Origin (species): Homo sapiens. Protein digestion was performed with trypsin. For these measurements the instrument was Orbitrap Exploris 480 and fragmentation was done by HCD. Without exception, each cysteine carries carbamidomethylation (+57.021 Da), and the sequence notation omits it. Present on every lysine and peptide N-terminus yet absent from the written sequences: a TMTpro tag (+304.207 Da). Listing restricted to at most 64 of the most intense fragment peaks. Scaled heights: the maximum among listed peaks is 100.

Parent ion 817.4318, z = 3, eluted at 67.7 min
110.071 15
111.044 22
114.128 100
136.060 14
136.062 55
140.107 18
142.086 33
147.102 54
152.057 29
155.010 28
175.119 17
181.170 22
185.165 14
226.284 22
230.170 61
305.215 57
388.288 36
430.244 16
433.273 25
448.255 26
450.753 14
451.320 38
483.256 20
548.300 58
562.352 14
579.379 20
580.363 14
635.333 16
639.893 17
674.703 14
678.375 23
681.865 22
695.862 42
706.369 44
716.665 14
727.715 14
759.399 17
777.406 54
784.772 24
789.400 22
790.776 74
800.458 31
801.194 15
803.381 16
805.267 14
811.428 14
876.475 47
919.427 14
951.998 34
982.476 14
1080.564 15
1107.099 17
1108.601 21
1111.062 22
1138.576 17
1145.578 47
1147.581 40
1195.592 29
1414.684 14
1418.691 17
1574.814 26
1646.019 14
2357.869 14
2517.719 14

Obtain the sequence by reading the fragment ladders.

The neutral mass calculated from the precursor m/z 817.4318 and charge 3+ is 2449.274 Da.

The y ladder begins at 19.018 (water plus a proton) and is read from the C-terminus:
y1 451.320: +432.302 = K(+304.21)
y2 580.363: +129.043 = E
y 1574.814: +994.451 = unidentified residues
MH+ - last y ion: 875.47 = unidentified residues

Series: b; read from: N-terminus; start: a proton (1.007):
b1 433.273: +432.266 = Q with the terminal +304.21
b2 548.300: +115.027 = D
b3 635.333: +87.033 = S
b4 706.369: +71.036 = A
b5 777.406: +71.037 = A
b6 876.475: +99.069 = V
b8 1080.564: +204.089 = tentatively F + G, order unknown
b9 1195.592: +115.028 = D

From b 1195.592, y 580.363 and the neutral mass: 675.33 = unidentified residues

Sequence with mass gaps: QDSAAV[gap 204.089]D[gap 675.33]EK.

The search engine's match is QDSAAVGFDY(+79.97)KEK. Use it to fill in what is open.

GF weighs 204.090, for the gap of 204.089.
Y(+79.97)K(+304.21) weighs 675.332, for the gap of 675.33.
Whole peptide: calculated 2449.271 Da, measured 2449.274.

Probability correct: 99%
Peak assignments: 548.300 -> b2 | 305.215 -> cleaved tag | 777.406 -> b5 | 876.475 -> b6 | 706.369 -> b4 | 451.320 -> y1 | 951.998 -> y11++ | 1195.592 -> b9 | 1574.814 -> y7 | 433.273 -> b1 | 784.772 -> prec-H3PO4+++ | 678.375 -> a4 | 759.399 -> y6++ | 635.333 -> b3 | 1080.564 -> b8 | 811.428 -> prec-H2O+++ | 562.352 -> y2-H2O | 580.363 -> y2